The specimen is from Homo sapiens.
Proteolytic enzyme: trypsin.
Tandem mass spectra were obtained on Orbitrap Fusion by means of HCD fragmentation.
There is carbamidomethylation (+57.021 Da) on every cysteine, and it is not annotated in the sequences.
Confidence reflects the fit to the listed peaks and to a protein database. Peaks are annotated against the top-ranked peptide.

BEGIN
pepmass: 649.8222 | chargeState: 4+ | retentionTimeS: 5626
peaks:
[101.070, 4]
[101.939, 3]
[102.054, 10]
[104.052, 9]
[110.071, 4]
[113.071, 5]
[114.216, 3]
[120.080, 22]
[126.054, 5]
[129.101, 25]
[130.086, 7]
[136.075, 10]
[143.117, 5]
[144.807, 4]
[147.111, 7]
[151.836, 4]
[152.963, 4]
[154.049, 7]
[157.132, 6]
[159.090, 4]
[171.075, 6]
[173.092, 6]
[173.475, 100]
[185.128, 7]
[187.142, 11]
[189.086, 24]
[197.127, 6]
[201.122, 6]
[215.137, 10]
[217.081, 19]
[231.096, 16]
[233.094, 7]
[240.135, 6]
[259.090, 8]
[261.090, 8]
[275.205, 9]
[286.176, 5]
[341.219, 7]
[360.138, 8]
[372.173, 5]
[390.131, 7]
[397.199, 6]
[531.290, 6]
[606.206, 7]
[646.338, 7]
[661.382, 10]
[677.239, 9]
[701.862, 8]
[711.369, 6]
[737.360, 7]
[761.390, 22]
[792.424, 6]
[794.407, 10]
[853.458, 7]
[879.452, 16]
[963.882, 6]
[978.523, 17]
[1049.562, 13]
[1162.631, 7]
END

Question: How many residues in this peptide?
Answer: Its length is 23 residues.

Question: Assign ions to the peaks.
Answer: 147.111 (y1) | 275.205 (y2) | 661.382 (y5) | 792.424 (y6) | 879.452 (y7) | 978.523 (y8) | 1049.562 (y9) | 1162.631 (y10) | 646.338 (y11^2) | 761.390 (y13^2) | 853.458 (y15^2) | 217.081 (b2) | 606.206 (b5) | 677.239 (b6) | 129.101 (y1-H2O) | 130.086 (y1-NH3) | 701.862 (y12-H2O^2) | 189.086 (a2) | 286.176 (internal ALT) | 360.138 (internal TEE) | 372.173 (internal EEL) | 390.131 (internal EME) | 102.054 (imm(E)) | 104.052 (imm(M))

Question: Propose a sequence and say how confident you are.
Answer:
1. SEMEEALTAITEELAVSMKEEKK: 0.99